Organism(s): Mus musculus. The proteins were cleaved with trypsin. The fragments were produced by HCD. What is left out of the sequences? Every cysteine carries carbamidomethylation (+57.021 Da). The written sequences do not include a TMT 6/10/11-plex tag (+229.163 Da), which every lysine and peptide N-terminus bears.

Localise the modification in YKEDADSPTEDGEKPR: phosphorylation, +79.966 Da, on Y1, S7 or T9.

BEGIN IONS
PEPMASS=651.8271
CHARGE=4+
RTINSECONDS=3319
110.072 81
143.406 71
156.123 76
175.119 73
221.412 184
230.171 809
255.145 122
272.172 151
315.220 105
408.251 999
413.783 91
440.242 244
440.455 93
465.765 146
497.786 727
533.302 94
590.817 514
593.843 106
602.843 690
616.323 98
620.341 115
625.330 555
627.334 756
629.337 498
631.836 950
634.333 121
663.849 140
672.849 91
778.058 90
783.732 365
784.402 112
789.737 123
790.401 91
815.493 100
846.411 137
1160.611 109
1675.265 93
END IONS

When tested against y9++ at 629.337 and y8 at 1160.611, the placement at S7 holds and the placement at T9 does not. b4++ at 497.786, b5++ at 533.302 and b6++ at 590.817 will fit S7 but will not fit Y1. Position of the modification: S7. Written out: YKEDADS[Phospho]PTEDGEKPR.

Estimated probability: 99%
Identified fragments: [(175.119, "y1 +R"), (272.172, "y2 +P"), (315.220, "y3++ +K"), (815.493, "y5 +GE"), (408.251, "y5++"), (465.765, "y6++ +D"), (1160.611, "y8 +TE"), (629.337, "y9++ +P"), (497.786, "b4++"), (533.302, "b5++ +A"), (590.817, "b6++ +D"), (255.145, "y2-NH3"), (663.849, "y10-H3PO4++"), (625.330, "b7-H3PO4++"), (846.411, "b11-H3PO4++"), (627.334, "prec-H3PO4++++"), (230.171, "intact tag")]